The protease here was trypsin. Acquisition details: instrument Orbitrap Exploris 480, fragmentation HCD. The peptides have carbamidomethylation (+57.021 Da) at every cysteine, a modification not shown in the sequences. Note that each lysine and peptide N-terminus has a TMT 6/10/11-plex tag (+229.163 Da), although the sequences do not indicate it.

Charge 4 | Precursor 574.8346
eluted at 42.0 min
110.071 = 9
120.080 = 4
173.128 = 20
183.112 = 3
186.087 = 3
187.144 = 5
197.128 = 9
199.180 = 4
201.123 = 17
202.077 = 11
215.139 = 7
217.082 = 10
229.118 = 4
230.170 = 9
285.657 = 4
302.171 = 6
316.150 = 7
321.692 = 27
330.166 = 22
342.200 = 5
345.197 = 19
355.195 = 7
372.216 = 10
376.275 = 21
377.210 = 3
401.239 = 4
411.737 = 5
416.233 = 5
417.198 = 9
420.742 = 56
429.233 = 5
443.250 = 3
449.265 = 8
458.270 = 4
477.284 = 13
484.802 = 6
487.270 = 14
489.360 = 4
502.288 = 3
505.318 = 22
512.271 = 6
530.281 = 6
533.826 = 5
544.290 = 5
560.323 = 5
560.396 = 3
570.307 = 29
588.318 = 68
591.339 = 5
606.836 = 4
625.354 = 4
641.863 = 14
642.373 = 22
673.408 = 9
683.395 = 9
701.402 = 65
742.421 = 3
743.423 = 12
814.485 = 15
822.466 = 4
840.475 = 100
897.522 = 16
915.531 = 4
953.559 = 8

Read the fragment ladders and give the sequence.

Neutral precursor mass: 2295.309 Da, from m/z 574.8346 at charge 4+.

We read the y series from the C-terminus, starting from water plus a proton (19.018):
y1 376.275: +357.257 = K(+229.16)
y2 505.318: +129.043 = E
y3 642.373: +137.055 = H
y4 743.423: +101.050 = T
y5 840.475: +97.052 = P
y6 953.559: +113.084 = L/I
Between the last y ion and the whole peptide (MH+): 1342.76 = a gap of unknown composition

The b-ion series, read from the N-terminus, with a start of 1.007 (one proton):
b1 345.197: +344.190 = a mass that would fit D, after taking off the terminal +229.16
b2 416.233: +71.036 = A
b3 487.270: +71.037 = A
b4 588.318: +101.048 = T
b5 701.402: +113.084 = L/I
b6 814.485: +113.083 = L/I
b7 915.531: +101.046 = T

Across the two ladders, b 915.531 to the complement of y 953.559: 428.23 = a gap of unknown composition

What the steps support is [gap 344.190]AATLLT[gap 428.23]LPTHEK; they leave the rest open. Mass does not tell L from I, so L stands for either.

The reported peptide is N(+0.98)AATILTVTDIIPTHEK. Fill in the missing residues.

344.190 = (+229.16)-N(+0.98) (calculated 344.190)
428.23 = VTDI (calculated 428.227)
Calculated mass 2295.309 Da; observed 2295.309 Da.

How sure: confident
Fragment annotation: [(376.275, "y1 +K"), (505.318, "y2 +E"), (642.373, "y3 +H"), (321.692, "y3^2"), (743.423, "y4 +T"), (372.216, "y4^2"), (840.475, "y5 +P"), (420.742, "y5^2"), (953.559, "y6 +I"), (477.284, "y6^2"), (533.826, "y7^2 +I"), (591.339, "y8^2 +D"), (641.863, "y9^2 +T"), (345.197, "b1 +N(+0.98)"), (416.233, "b2 +A"), (487.270, "b3 +A"), (588.318, "b4 +T"), (701.402, "b5 +I"), (814.485, "b6 +L"), (915.531, "b7 +T"), (625.354, "y3-NH3"), (822.466, "y5-H2O"), (411.737, "y5-H2O^2"), (570.307, "b4-H2O"), (683.395, "b5-H2O"), (897.522, "b7-H2O"), (560.323, "a4"), (673.408, "a5"), (173.128, "int(TV-CO)"), (183.112, "int(TV-H2O)"), (187.144, "int(TI-CO)"), (197.128, "int(TI-H2O)"), (201.123, "int(TV)"), (215.139, "int(TI)"), (217.082, "int(TD)"), (229.118, "int(DI)"), (302.171, "int(TVT)"), (316.150, "int(VTD)"), (330.166, "int(TDI)"), (342.200, "int(DII)"), (417.198, "int(TVTD)"), (429.233, "int(VTDI)"), (443.250, "int(TDII)"), (110.071, "imm(H)"), (230.170, "cleaved tag")]